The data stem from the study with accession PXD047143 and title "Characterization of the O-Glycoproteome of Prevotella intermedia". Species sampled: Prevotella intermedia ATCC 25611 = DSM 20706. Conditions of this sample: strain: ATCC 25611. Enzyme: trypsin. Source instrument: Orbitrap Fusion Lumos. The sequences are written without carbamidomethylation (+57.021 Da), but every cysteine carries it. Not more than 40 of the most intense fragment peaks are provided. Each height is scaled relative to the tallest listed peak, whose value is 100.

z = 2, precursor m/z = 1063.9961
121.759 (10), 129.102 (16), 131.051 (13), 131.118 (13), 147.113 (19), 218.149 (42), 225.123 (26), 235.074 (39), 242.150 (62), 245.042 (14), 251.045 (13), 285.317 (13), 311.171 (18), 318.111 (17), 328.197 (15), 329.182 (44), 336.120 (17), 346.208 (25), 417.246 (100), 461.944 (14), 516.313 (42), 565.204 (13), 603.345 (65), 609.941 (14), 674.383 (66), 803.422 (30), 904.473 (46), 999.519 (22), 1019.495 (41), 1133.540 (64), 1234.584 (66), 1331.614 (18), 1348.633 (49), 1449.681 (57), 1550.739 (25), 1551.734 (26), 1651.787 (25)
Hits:
1. IQSM(ox)TTTNTNDTEASVAQAK | very high
Chemical formula: C84H143N25O37S
Monoisotopic mass: 2125.9797 Da
Precursor error: -1.0 ppm
Backbone bonds with an ion: 18 of 19
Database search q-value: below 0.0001
From protein: 4-hydroxy-3-methylbut-2-en-1-yl diphosphate synthase (flavodoxin) (ispG, A0A2M8TVM8)
Taxon: Prevotella intermedia
Neutral mass: 2125.978 Da
Order taken from the database: I1-Q2
Peak labels:
y1: 147.11
y2: 218.15
y3: 346.21
y4: 417.25
y5: 516.31
y6: 603.35
y7: 674.38
y8: 803.42
y9: 904.47
y10: 1019.50
y11: 1133.54
y12: 1234.58
y13: 1348.63
y14: 1449.68
y15: 1550.74
y16: 1651.79
b2: 242.15
b3: 329.18
y1-H2O: 129.10
y3-H2O: 328.20
y13-NH3: 1331.61
b2-NH3: 225.12
b3-H2O: 311.17
SM(ox) internal: 235.07
SM(ox)T-H2O internal: 318.11
SM(ox)T internal: 336.12
y15 M+1: 1551.73